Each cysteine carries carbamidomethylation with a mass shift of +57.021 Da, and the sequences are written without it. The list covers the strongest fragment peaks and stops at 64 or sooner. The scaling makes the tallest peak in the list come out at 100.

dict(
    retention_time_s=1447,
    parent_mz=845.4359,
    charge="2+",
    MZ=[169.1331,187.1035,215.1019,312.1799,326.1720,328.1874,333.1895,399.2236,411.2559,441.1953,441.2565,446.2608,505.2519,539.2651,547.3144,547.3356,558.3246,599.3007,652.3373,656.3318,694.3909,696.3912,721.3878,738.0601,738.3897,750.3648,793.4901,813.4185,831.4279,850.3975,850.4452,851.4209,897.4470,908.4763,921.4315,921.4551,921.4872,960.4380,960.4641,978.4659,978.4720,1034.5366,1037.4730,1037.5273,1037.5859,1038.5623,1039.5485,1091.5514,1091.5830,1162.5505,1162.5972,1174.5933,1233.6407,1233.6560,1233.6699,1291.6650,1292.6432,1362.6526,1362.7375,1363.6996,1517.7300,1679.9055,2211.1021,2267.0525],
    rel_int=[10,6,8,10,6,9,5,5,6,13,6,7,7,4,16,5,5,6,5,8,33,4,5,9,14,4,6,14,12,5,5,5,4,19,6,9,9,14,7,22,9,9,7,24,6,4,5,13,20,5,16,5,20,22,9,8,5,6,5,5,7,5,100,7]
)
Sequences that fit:
1) DVLAEAGLAEYFVHR - confident, 99%
Theoretical neutral mass: 1688.8522 Da
Precursor mass error: +3.0 ppm
Bonds covered: 10 of 14
Measured neutral mass: 1688.857 Da
Residues the ladder does not order: D1-V2, A9-E10, F12-V13, H14-R15
Marked peaks:
215.10 b2
312.18 y2
328.19 b3
399.22 b4
558.32 y4
599.30 b6
656.33 b7
721.39 y5
738.39 y13++
921.46 y7
1034.54 y8
1091.55 y9
1162.60 y10
1291.67 y11

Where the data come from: Recorded for this sample: organism: Mycobacterium bovis BCG; medium: Sauton medium; extract: SDS-PAGE gel band, in-gel trypsin digest. The peptides come from proteins digested with trypsin. Tandem mass spectra were obtained on TripleTOF 5600.